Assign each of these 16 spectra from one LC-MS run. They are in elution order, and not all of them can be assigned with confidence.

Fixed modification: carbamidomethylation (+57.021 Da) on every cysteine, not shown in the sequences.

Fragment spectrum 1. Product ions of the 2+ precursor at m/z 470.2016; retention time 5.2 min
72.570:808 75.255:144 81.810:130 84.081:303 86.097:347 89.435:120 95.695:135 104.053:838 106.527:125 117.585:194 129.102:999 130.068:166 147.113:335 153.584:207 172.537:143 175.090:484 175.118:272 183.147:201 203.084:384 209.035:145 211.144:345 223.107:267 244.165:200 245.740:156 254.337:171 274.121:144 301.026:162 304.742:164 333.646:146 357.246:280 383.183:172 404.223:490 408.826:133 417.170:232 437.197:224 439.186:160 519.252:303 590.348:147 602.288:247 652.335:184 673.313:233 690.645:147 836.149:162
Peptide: MAAM[Oxidation]DGATR
Assignment confidence: confident
Bond coverage: 5 of 8
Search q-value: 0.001
Fragment matches:
y1 175.118
y4 404.223
y5 519.252
y6++ 333.646
b2 203.084
b3 274.121
y6-CH4SO 602.288
a2 175.090
immonium M 104.053

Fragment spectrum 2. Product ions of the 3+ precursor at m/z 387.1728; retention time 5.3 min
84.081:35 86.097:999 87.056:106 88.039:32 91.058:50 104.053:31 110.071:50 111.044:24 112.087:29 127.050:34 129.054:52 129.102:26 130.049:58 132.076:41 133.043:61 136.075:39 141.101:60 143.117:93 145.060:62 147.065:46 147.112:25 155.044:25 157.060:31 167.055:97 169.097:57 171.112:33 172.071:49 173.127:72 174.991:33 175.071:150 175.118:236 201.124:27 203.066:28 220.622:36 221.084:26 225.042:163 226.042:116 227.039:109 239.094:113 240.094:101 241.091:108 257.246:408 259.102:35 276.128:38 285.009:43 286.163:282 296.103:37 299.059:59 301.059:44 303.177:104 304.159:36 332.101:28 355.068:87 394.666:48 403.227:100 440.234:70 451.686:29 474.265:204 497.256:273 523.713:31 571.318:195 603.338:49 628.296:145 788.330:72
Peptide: ISGNCMGHQR
Assignment confidence: confident
Bond coverage: 9 of 9
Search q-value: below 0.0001
Fragment matches:
y1 175.118
y2 303.177
y3 440.234
y3++ 220.622
y4 497.256
y5 628.296
y6 788.330
y6++ 394.666
y7++ 451.686
y9++ 523.713
b2 201.124
a2 173.127
internal SGN-H2O 241.091
internal SGN 259.102
internal GNC 332.101
immonium L/I 86.097
immonium N 87.056
immonium M 104.053
immonium H 110.071
immonium R-NH3 112.087
immonium C(cam) 133.043

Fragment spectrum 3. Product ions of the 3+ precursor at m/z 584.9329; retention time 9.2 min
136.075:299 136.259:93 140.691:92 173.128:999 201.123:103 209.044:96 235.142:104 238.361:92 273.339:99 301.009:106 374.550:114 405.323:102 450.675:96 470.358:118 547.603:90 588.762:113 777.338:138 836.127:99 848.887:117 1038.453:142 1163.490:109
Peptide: SIYVDHHSHEGQESK
Assignment confidence: tentative
Fragment matches:
y9 1038.453
b2 201.123
a2 173.128
immonium Y 136.075

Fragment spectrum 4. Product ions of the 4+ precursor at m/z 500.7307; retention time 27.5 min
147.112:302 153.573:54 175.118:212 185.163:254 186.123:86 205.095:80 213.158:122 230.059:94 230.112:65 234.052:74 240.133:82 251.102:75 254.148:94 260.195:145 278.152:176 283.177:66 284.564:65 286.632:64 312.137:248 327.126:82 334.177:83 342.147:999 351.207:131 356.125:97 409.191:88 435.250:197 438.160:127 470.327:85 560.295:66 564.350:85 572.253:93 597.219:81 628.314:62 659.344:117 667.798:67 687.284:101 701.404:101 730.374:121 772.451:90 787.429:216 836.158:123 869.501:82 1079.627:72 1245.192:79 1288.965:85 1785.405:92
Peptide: EDTQKAPGKETGADYMMK
Assignment confidence: fairly confident
Bond coverage: 5 of 17
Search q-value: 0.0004
Fragment matches:
y1 147.112
y2 278.152
y3 409.191
y4 572.253
y4++ 286.632
y5 687.284

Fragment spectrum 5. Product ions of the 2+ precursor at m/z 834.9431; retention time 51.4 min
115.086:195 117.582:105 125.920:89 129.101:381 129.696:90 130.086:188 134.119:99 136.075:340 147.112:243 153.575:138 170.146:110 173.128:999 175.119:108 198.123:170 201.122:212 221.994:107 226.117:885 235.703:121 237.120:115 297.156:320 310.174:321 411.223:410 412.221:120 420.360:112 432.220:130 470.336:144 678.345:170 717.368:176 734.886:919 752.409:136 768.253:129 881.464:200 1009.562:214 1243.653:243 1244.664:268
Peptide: TVPQAYKELEVTYK
Assignment confidence: confident
Bond coverage: 8 of 13
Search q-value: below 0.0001
Fragment matches:
y1 147.112
y2 310.174
y3 411.223
y6 752.409
y7 881.464
y8 1009.562
y10 1243.653
y12++ 734.886
b2 201.122
y1-H2O 129.101
y1-NH3 130.086
a2 173.128
internal PQ-CO 198.123
internal PQ 226.117
internal PQA 297.156
immonium Y 136.075
y10 iso1 1244.664

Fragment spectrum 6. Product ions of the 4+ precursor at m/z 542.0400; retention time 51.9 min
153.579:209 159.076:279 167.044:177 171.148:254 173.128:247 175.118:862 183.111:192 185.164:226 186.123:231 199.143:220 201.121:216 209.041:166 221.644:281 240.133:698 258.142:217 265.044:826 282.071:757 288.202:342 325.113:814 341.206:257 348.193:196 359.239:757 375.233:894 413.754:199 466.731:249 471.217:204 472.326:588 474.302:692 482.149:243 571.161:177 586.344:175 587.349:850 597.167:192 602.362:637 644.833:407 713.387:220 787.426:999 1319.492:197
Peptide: GTVVLAGHSHTVEFQQVSLR
Assignment confidence: fairly confident
Bond coverage: 8 of 19
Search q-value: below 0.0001
Fragment matches:
y1 175.118
y2 288.202
y3 375.233
y4 474.302
y5 602.362
b2 159.076
b3 258.142
b13++ 644.833
y6-NH3 713.387
b3-H2O 240.133

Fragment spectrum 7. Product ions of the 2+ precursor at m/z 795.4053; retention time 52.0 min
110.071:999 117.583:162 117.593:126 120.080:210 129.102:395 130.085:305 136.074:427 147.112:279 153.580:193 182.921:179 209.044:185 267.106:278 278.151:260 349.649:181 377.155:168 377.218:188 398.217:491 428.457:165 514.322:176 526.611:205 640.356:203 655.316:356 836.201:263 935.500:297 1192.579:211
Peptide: FLHEQPQLGYVMK
Assignment confidence: fairly confident
Bond coverage: 5 of 12
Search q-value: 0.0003
Fragment matches:
y1 147.112
y2 278.151
y3 377.218
y8 935.500
b3 398.217
b5 655.316
y1-H2O 129.102
y1-NH3 130.085
internal HE 267.106
immonium H 110.071
immonium F 120.080
immonium Y 136.074

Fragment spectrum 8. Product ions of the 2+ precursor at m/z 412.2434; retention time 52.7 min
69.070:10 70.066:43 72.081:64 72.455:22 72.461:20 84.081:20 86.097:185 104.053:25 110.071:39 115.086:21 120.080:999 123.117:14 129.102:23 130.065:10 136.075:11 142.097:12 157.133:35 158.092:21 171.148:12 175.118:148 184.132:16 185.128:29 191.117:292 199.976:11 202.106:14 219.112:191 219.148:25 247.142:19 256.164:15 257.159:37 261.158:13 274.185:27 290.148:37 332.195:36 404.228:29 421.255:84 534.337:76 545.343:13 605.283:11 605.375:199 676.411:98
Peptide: FAALFVR
Assignment confidence: confident
Bond coverage: 6 of 6
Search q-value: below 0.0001
Fragment matches:
y1 175.118
y2 274.185
y3 421.255
y4 534.337
y5 605.375
y6 676.411
b2 219.112
b3 290.148
y1-NH3 158.092
y2-NH3 257.159
y3-NH3 404.228
a2 191.117
internal AL-CO 157.133
internal AL 185.128
internal FV-CO 219.148
internal FV 247.142
internal AAL 256.164
internal LF 261.158
internal ALF 332.195
immonium V 72.081
immonium L/I 86.097
immonium F 120.080

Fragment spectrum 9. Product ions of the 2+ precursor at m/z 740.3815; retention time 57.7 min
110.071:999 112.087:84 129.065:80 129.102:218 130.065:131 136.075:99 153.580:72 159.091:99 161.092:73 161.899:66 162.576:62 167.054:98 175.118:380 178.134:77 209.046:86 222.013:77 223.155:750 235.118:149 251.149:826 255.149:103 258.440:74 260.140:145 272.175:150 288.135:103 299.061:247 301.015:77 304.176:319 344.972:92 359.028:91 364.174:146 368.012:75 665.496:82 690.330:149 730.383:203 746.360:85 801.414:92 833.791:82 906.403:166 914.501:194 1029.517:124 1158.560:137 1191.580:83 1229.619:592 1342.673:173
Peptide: HLAEDLAPIMVDR
Assignment confidence: confident
Bond coverage: 8 of 12
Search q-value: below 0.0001
Fragment matches:
y1 175.118
y6 730.383
y7 801.414
y8 914.501
y9 1029.517
y10 1158.560
y11 1229.619
y12 1342.673
b2 251.149
b3-H2O 304.176
a2 223.155
immonium H 110.071
immonium R-NH3 112.087

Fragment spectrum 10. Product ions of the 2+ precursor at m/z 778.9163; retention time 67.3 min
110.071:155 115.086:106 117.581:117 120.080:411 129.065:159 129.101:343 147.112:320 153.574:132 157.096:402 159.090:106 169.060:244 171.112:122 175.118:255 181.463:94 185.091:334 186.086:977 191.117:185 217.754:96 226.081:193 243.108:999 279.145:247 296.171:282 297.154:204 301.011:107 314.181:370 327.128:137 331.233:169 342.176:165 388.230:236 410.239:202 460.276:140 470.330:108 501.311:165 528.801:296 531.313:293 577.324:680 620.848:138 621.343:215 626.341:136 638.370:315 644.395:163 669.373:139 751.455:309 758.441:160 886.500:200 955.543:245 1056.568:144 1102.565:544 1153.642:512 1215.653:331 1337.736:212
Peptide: GQGVLSEQNIAEALK
Assignment confidence: confident
Bond coverage: 11 of 14
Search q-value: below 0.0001
Fragment matches:
y1 147.112
y3 331.233
y4 460.276
y5 531.313
y6 644.395
y7 758.441
y8 886.500
y10 1102.565
y11 1215.653
b2 186.086
b3 243.108
b4 342.176
y1-H2O 129.101
b2-NH3 169.060
b3-NH3 226.081
a4 314.181

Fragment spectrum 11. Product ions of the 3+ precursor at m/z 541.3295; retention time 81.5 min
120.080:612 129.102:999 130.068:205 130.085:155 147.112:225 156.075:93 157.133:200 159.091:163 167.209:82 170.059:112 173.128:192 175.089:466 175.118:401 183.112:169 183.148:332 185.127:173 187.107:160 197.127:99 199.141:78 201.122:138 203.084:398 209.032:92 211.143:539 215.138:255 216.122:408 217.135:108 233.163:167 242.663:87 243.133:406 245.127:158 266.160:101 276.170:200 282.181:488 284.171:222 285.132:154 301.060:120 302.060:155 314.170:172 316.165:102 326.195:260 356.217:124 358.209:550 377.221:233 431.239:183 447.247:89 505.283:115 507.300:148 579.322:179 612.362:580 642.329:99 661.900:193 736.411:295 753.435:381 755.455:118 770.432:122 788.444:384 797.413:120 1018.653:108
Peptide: ISVVPLFIPPLRDR
Assignment confidence: fairly confident
Bond coverage: 6 of 13
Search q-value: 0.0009
Fragment matches:
y1 175.118
y6 753.435
y6++ 377.221
y8++ 507.300
y10++ 612.362
y11++ 661.900
b2 201.122
y6-NH3 736.411
b2-H2O 183.112
b3-H2O 282.181
a2 173.128
internal PLF 358.209
internal PPLRD 579.322
immonium F 120.080

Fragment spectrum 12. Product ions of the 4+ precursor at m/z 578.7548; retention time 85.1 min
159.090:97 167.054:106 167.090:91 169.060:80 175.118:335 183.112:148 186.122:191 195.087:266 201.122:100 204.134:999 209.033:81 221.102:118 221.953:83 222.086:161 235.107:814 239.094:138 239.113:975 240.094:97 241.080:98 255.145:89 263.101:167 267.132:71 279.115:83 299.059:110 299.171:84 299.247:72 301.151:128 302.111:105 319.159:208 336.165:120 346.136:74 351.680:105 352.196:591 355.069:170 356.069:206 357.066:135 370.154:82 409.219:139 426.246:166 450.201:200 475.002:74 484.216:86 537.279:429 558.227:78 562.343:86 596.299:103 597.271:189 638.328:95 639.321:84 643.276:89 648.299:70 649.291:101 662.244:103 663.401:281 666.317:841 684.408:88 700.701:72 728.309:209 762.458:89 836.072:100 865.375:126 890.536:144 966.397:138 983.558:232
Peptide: THIGQEVDFTW[Oxidation]THM[Oxidation]FMDGK
Assignment confidence: tentative
Close rivals: THIGQEVDFTWTHM[Oxidation]FM[Oxidation]DGK (doubtful); THIGQEVDFTWTH[Oxidation]M[Oxidation]FMDGK (doubtful)
These differ only in where the modification sits.
Fragment matches for the leading candidate:
y2 204.134
y3 319.159
y4 450.201
y5 597.271
y10++ 643.276
b2 239.113
b3 352.196
b4 409.219
b5 537.279
b6 666.317
y2-H2O 186.122
y3-H2O 301.151
b2-H2O 221.102
b6-H2O 648.299
b6-NH3 649.291
a6 638.328
internal DF-CO 235.107
internal DF 263.101
internal FM 279.115
internal IGQ 299.171
immonium W 159.090

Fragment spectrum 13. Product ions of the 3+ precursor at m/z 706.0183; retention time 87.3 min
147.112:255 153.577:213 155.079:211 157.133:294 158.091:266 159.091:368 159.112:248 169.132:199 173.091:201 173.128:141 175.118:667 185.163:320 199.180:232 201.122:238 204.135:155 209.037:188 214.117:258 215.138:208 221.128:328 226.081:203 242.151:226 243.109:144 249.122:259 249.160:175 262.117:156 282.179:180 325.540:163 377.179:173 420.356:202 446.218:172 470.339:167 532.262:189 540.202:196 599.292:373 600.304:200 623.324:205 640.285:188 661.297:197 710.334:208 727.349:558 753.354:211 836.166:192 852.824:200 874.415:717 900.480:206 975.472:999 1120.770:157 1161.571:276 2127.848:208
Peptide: IANENQTLASVTFQNYFR
Assignment confidence: fairly confident
Bond coverage: 6 of 17
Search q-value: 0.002
Fragment matches:
y1 175.118
y4 599.292
y5 727.349
y6 874.415
y7 975.472
y9 1161.571
y1-NH3 158.091
y5-NH3 710.334
b7-H2O 753.354
a2 157.133
internal TFQ 377.179

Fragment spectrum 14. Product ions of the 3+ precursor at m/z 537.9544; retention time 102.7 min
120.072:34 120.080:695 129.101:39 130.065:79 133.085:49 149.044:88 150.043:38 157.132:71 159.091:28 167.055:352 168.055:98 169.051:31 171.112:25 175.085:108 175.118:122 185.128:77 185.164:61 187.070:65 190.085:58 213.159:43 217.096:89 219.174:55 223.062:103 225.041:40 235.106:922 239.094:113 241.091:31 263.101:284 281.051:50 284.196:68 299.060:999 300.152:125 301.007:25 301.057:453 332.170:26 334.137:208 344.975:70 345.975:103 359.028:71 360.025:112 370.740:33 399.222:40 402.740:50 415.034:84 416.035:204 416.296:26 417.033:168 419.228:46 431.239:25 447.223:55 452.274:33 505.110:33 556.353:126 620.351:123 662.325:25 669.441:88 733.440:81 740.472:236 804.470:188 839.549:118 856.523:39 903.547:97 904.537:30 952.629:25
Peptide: DFFDALVALGM[Oxidation]LKR
Assignment confidence: confident
Bond coverage: 7 of 13
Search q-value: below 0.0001
Fragment matches:
y1 175.118
y3 416.296
y5 620.351
y6 733.440
y7 804.470
y7++ 402.740
y8 903.547
y8++ 452.274
b2 263.101
y5-CH4SO 556.353
y6-CH4SO 669.441
y7-CH4SO 740.472
y7-CH4SO++ 370.740
y9-CH4SO 952.629
a2 235.106
internal ALV 284.196
internal DAL 300.152
internal FDA 334.137
internal DALV 399.222
internal FDAL 447.223
immonium F 120.080

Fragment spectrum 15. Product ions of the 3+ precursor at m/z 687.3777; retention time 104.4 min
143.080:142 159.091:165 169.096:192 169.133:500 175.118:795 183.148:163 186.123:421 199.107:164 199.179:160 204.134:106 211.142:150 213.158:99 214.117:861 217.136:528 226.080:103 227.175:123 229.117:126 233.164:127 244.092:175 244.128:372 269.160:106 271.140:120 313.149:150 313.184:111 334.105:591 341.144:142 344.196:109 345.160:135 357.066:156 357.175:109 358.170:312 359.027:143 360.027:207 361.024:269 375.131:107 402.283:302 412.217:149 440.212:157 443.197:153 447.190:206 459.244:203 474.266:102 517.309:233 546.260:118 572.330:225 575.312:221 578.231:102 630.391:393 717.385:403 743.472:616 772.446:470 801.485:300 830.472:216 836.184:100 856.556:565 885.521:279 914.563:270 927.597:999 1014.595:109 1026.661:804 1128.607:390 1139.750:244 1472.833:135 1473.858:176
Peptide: SGVNVMSDMLVAILLDVKR
Assignment confidence: confident
Bond coverage: 12 of 18
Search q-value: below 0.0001
Fragment matches:
y1 175.118
y3 402.283
y4 517.309
y5 630.391
y6 743.472
y7 856.556
y8 927.597
y9 1026.661
y10 1139.750
y13 1472.833
b3 244.128
b4 358.170
b4-NH3 341.144
b5-NH3 440.212
internal GVN 271.140
internal VNV 313.184
internal MSD 334.105
internal MLV 344.196
internal NVM 345.160
internal SDML 447.190

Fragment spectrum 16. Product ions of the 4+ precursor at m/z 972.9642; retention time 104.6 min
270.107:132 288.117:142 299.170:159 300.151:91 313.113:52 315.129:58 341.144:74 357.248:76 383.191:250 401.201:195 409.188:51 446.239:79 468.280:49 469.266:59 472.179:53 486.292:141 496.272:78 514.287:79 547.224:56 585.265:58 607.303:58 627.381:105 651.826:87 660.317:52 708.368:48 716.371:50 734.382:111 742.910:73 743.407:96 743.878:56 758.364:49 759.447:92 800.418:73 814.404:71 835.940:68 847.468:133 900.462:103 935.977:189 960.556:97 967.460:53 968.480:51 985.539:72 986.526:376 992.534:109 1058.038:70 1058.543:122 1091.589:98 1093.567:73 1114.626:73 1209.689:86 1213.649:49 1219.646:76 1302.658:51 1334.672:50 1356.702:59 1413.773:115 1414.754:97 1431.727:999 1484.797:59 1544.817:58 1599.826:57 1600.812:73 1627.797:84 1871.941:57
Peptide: ALNFFTMAAGDAYNDTAMLAEADAGFFFRPPAHLPK
Assignment confidence: fairly confident
Bond coverage: 15 of 35
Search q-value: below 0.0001
Fragment matches:
y3 357.248
y7 759.447
y10 1209.689
y12 1413.773
y13 1484.797
y13++ 742.910
y14 1599.826
y14++ 800.418
y15++ 835.940
y16++ 900.462
y17++ 935.977
y18++ 992.534
y19++ 1058.038
y20++ 1093.567
b3 299.170
b4 446.239
b9 967.460
internal DTA-H2O 270.107
internal DTA 288.117
internal AAGD 315.129
internal NFF 409.188
y13++ iso1 743.407
y19++ iso1 1058.543

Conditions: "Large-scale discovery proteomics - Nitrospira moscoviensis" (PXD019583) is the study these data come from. Source species: Nitrospira moscoviensis. Proteins were digested with trypsin. The instrument in this experiment was Q Exactive.